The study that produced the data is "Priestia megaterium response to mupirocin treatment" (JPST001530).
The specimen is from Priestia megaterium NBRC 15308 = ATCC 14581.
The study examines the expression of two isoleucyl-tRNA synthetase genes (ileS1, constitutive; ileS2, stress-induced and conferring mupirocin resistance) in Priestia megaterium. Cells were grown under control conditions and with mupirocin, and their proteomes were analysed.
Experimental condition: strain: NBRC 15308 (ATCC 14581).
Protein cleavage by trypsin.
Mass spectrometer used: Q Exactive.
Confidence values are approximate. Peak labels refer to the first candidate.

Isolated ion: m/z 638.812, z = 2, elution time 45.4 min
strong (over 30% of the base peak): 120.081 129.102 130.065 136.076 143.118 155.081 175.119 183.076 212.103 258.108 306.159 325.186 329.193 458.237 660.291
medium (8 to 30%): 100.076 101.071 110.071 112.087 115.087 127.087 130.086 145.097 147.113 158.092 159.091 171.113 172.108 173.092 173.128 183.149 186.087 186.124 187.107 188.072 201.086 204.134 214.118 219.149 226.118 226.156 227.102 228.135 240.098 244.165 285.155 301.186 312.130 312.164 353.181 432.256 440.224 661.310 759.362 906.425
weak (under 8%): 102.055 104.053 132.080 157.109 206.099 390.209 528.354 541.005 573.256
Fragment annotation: 175.119 is y1, 329.193 is y3, 458.237 is y4, 573.256 is y5, 660.291 is y6, 759.362 is y7, 906.425 is y8, 201.086 is b2, 258.108 is b3, 157.109 is y1-H2O, 158.092 is y1-NH3, 312.164 is y3-NH3, 440.224 is y4-H2O, 183.076 is b2-H2O, 240.098 is b3-H2O, 353.181 is b4-H2O, 102.055 is a1, 173.092 is a2, 112.087 is R-NH3 immonium, 120.081 is F immonium
Match: EAGIFVSDEPGR, almost certain, 99%
Mods: none
Calculated mass: 1275.6095 Da
Matched intensity: 41%
Protein match: Aspartokinase (BG04_4442, A0A0B6AJH7)
Residues: 145-156
Protein's organism: Priestia megaterium
Measured neutral mass: 1275.609 Da